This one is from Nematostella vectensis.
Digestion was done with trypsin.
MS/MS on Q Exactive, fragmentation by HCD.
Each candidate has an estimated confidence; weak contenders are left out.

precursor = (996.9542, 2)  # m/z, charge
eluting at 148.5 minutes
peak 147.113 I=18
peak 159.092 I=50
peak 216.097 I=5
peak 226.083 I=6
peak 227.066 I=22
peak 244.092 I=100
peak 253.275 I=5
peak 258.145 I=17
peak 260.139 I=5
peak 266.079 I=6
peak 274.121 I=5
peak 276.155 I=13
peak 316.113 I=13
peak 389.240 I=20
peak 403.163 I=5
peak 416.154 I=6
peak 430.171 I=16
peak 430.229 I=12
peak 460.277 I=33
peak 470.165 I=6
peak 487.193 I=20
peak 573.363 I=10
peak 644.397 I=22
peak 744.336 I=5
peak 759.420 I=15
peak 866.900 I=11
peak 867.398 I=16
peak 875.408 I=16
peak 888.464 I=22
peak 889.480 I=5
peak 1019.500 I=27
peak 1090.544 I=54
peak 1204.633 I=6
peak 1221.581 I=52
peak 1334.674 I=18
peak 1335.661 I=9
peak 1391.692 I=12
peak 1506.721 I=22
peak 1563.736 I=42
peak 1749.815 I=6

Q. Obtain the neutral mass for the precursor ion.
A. Using (m/z − 1.00728) × 2, the mass is 1991.894 Da.

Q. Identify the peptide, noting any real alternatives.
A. {"DQWGN[Deamidated]GLMAMEDALALEK": "99%"}

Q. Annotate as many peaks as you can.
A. y1 (147.113), immonium W (159.092), a2 (216.097), b2-H2O (226.083), b2-NH3 (227.066), b2 (244.092), y2-H2O (258.145), y2 (276.155), int. EDA (316.113), y3 (389.240), int. WGN[Deamidated]G (416.154), b3 (430.171), y4 (460.277), b4-NH3 (470.165), b4 (487.193), y5 (573.363), y6 (644.397), y7 (759.420), y16-NH3²⁺ (866.900), y16-NH3²⁺ isotope (867.398), y16²⁺ (875.408), y8 (888.464), y9 (1019.500), y10 (1090.544), y11 (1221.581), y12 (1334.674), y13 (1391.692), y14 (1506.721), y15 (1563.736), y16 (1749.815)

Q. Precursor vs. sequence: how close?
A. Error -1.5 ppm vs. calculated m/z 996.9557.